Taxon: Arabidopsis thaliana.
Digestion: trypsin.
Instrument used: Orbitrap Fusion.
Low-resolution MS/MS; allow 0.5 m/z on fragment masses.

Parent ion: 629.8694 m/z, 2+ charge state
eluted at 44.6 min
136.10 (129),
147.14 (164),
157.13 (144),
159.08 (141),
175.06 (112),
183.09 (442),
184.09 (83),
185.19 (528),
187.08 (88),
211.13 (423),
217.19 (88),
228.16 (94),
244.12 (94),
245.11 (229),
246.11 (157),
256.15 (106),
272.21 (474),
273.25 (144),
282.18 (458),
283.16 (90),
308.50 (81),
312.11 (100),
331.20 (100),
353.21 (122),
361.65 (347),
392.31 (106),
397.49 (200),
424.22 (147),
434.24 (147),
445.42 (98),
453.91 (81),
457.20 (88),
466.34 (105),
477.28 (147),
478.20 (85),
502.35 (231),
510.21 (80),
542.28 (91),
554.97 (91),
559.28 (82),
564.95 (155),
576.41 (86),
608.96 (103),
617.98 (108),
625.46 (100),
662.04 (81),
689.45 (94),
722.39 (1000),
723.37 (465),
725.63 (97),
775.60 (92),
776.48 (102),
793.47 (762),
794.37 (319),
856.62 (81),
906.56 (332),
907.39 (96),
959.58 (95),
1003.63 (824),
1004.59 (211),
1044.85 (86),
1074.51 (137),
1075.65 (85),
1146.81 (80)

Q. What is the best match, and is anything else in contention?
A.
1. LAAPIAPFFVGR - 99%

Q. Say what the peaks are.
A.
* 175.06 = y1
* 331.20 = y3
* 625.46 = y5
* 722.39 = y6
* 361.65 = y6++
* 793.47 = y7
* 397.49 = y7++
* 906.56 = y8
* 453.91 = y8++
* 1003.63 = y9
* 502.35 = y9++
* 1074.51 = y10
* 185.19 = b2
* 256.15 = b3
* 353.21 = b4
* 466.34 = b5
* 776.48 = y7-NH3
* 228.16 = a3
* 157.13 = a2 or y1-H2O
* 723.37 = y6 isotope
* 794.37 = y7 isotope
* 907.39 = y8 isotope
* 1004.59 = y9 isotope
* 1075.65 = y10 isotope